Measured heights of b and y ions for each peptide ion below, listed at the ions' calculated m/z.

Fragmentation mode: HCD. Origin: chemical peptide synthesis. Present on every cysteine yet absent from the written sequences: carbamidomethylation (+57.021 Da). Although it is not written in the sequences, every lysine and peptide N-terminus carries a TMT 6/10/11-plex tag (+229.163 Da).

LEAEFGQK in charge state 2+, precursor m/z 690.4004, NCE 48
343.254	819	b1
376.276	450	y1
472.297	999	b2
504.334	110	y2
543.334	430	b3
561.356	210	y3
672.377	440	b4
708.424	150	y4
819.445	100	b5
837.467	40	y5
876.466	60	b6
908.504	40	y6
1004.525	10	b7
1037.547	20	y7

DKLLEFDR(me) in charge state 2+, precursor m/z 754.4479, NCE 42
189.135	999	y1
304.162	40	y2
345.197	200	b1
451.230	190	y3
464.815	100	b4^2+
529.337	110	b5^2+
580.273	30	y4
582.353	120	y7^2+
602.871	20	b6^2+
660.384	150	b7^2+
693.357	40	y5
702.455	110	b2
806.441	40	y6
815.539	80	b3
928.623	50	b4
1057.666	50	b5
1204.734	10	b6
1319.761	60	b7

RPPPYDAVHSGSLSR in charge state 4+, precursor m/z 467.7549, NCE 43
175.119	150	y1
262.151	30	y2
290.692	20	b3^2+
339.218	20	b4^2+
372.193	20	y7^2+
375.235	20	y3
386.271	60	b1
420.750	50	b5^2+
462.267	40	y4
478.264	999	b6^2+
513.782	240	b7^2+
519.289	120	y5
563.316	90	b8^2+
606.321	250	y6
743.379	30	y7
955.520	80	b6
1026.557	30	b7

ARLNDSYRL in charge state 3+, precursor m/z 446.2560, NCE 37
132.102	80	y1
229.158	240	b2^2+
288.203	100	y2
301.207	190	b1
342.721	100	b4^2+
400.235	999	b5^2+
443.751	509	b6^2+
451.266	200	y3
518.780	20	y8^2+
525.282	290	b7^2+
538.298	529	y4
570.393	30	b3
653.325	220	y5
767.368	190	y6
799.462	30	b5
880.452	50	y7
886.494	40	b6